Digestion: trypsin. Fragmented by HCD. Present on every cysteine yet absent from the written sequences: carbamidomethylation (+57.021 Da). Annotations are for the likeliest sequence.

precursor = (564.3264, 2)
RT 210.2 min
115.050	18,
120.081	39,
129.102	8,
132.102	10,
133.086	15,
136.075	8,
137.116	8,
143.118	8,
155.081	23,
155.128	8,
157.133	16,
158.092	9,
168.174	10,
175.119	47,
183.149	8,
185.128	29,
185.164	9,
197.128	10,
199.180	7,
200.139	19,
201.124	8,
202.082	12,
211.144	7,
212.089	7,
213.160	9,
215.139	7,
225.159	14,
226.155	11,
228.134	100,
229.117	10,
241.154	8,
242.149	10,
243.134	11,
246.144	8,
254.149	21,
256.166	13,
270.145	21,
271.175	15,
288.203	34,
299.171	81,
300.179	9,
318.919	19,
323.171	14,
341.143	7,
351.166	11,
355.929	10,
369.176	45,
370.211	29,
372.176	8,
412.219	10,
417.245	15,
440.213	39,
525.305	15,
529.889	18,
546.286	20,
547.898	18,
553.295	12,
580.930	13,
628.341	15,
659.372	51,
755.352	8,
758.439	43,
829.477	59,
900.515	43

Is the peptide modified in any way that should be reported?
Yes. Reportable: carbamylation on the N-terminus.

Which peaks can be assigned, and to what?
228.134 = b2+ | 299.171 = b3+ | 829.477 = y7+ | 659.372 = y5+ | 175.119 = y1+ | 900.515 = y8+ | 758.439 = y6+ | 288.203 = y2+ | 370.211 = b4+ | 185.128 = LA internal | 546.286 = y4+ | 200.139 = a2+ | 115.050 = b1+ | 157.133 = LA-CO internal | 417.245 = y3+ | 271.175 = a3+ | 256.166 = LAA internal | 243.134 = LE internal | 242.149 = AAV internal | 185.164 = VL-CO internal | 158.092 = y1-NH3+ | 213.160 = VL internal | 372.176 = LEE internal | 215.139 = LE-CO internal

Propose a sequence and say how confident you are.
[+43.0058]-ALAAVLEELR (prob. 0.99)